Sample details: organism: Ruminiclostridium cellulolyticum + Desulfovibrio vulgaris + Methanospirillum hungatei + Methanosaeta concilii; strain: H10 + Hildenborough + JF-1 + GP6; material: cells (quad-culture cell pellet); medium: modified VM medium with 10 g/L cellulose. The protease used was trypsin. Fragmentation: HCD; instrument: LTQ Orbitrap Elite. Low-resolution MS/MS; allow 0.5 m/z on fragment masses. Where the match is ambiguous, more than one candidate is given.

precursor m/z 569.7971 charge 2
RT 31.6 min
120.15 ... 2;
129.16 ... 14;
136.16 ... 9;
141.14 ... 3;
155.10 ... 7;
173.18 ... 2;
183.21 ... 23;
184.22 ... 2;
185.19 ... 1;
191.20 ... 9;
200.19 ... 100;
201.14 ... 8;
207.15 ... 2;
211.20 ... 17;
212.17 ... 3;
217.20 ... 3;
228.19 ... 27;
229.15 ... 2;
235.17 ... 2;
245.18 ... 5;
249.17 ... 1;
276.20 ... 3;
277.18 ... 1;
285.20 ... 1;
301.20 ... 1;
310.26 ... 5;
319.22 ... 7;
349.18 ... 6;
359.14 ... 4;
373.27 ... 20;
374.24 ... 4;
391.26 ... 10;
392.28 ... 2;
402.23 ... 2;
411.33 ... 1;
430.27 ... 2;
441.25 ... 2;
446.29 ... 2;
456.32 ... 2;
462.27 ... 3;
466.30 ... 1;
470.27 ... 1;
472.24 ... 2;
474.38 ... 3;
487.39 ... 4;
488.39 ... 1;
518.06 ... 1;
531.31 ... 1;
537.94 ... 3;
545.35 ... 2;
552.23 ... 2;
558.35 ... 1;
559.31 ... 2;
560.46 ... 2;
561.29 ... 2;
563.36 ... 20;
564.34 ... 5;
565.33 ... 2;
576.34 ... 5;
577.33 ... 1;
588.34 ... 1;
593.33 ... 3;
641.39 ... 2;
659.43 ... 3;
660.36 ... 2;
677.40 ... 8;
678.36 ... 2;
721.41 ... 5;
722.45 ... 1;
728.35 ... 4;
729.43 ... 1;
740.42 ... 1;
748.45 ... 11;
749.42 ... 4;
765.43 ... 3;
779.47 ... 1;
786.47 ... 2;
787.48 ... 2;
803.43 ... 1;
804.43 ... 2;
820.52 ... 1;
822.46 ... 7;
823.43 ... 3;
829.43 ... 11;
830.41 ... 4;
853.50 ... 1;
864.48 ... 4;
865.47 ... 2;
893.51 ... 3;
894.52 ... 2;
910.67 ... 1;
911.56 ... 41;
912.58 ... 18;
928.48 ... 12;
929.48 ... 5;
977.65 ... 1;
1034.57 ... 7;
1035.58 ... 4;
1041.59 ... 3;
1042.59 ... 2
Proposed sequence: NIYANPFKTA, confident
Modified residues: none
Elemental formula: C53H79N13O15
Theoretical neutral mass: 1137.5819 Da
Precursor mass error: -1.9 ppm
Protein: cellulase (Ccel_0755, B8I7X6)
Protein's organism: Ruminiclostridium cellulolyticum
Measured neutral mass: 1137.580 Da
Stretches of unproven order: N1-I2, P6-F7, T9-A10
Fragment ions: immonium Y = 136.16; y2-H2O = 173.18; y2 = 191.20; a2 = 200.19; b2-NH3 = 211.20; b2 = 228.19; y3 = 319.22; b3-H2O = 373.27; b3 = 391.26; b3 13C = 392.28; y8²⁺ = 456.32; b4 = 462.27; y5-H2O = 545.35; b5-NH3 = 559.31; y5 = 563.36; y5 13C = 564.34; b5 = 576.34; b5 13C = 577.33; y6-H2O = 659.43; y6 = 677.40; y6 13C = 678.36; y7 = 748.45; y7 13C = 749.42; y8-H2O = 893.51; y8 = 911.56; y8 13C = 912.58